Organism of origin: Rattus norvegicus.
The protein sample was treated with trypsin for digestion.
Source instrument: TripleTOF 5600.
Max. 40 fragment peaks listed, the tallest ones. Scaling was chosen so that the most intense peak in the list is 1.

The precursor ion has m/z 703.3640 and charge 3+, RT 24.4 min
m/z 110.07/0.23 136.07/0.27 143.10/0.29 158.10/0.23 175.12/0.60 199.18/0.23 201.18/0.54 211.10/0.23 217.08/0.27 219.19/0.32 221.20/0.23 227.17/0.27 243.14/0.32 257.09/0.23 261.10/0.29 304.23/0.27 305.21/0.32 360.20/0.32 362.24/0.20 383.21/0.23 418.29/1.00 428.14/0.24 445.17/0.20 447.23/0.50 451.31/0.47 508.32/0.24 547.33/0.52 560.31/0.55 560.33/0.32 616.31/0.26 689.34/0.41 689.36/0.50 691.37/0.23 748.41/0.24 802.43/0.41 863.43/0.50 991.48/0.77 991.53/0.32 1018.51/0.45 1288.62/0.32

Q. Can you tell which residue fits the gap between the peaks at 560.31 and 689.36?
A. Here the gap is 129.05, a match for glutamate (E) with its residue mass of 129.04.

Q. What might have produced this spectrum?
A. (+304.21)-IEGSGDQVDTLELSGGAR, 0.99

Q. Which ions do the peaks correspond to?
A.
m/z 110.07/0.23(unknown) 136.07/0.27(unknown) 143.10/0.29(unknown) 158.10/0.23(y1-NH3) 175.12/0.60(y1) 199.18/0.23(unknown) 201.18/0.54(unknown) 211.10/0.23(unknown) 217.08/0.27(unknown) 219.19/0.32(unknown) 221.20/0.23(unknown) 227.17/0.27(unknown) 243.14/0.32(unknown) 257.09/0.23(unknown) 261.10/0.29(unknown) 304.23/0.27(unknown) 305.21/0.32(unknown) 360.20/0.32(y4) 362.24/0.20(unknown) 383.21/0.23(unknown) 418.29/1.00(b1) 428.14/0.24(unknown) 445.17/0.20(unknown) 447.23/0.50(y5) 451.31/0.47(unknown) 508.32/0.24(unknown) 547.33/0.52(b2) 560.31/0.55(y6) 560.33/0.32(unknown) 616.31/0.26(unknown) 689.34/0.41(unknown) 689.36/0.50(y7) 691.37/0.23(unknown) 748.41/0.24(b5) 802.43/0.41(y8) 863.43/0.50(b6) 991.48/0.77(b7) 991.53/0.32(unknown) 1018.51/0.45(y10) 1288.62/0.32(b10-H2O)

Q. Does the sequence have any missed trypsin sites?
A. Count: 0.

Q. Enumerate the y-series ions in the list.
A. y1, y4, y5, y6, y7, y8 and y10.

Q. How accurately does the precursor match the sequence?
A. Compared with the calculated m/z (703.3639), the error amounts to +0.1 ppm.